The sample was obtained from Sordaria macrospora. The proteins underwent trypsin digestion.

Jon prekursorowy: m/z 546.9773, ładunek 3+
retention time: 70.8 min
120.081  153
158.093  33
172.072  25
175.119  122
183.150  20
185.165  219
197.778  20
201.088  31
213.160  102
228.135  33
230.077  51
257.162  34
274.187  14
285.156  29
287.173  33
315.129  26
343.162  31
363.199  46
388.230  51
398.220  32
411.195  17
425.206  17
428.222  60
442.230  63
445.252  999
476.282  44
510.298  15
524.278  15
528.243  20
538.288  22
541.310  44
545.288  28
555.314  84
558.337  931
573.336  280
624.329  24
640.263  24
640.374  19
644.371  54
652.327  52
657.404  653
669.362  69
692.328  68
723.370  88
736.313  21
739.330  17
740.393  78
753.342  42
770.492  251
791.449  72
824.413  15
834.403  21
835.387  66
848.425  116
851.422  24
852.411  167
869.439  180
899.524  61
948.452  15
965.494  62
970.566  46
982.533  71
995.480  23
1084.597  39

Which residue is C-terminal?
Arginine (R).

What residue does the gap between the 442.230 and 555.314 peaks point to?
It works out to 113.084, which fits leucine or isoleucine (L/I) (residue mass 113.084).

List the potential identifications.
LVDNLNAEIVLGNVR
Est. probability: 99%
Alternative assignments: none found

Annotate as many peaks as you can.
175.119 [y1], 274.187 [y2], 388.230 [y3], 445.252 [y4], 558.337 [y5], 657.404 [y6], 770.492 [y7], 899.524 [y8], 970.566 [y9], 213.160 [b2], 442.230 [b4], 555.314 [b5], 669.362 [b6], 740.393 [b7], 869.439 [b8], 158.093 [y1-NH3], 257.162 [y2-NH3], 428.222 [y4-NH3], 640.374 [y6-NH3], 425.206 [b4-NH3], 538.288 [b5-NH3], 652.327 [b6-NH3], 723.370 [b7-NH3], 851.422 [b8-H2O], 852.411 [b8-NH3], 965.494 [b9-NH3], 185.165 [a2], 172.072 [int GN], 201.088 [int AE], 228.135 [int NL], 230.077 [int DN], 285.156 [int LGN], 315.129 [int NAE], 343.162 [int DNL]
Probably mixed in: LHFFM[Oxidation]VGFAPLTSR [z=3] - 363.199 [y3], 398.220 [b3], 476.282 [y4], 545.288 [b4], 573.336 [y5], 644.371 [y6], 995.480 [b8]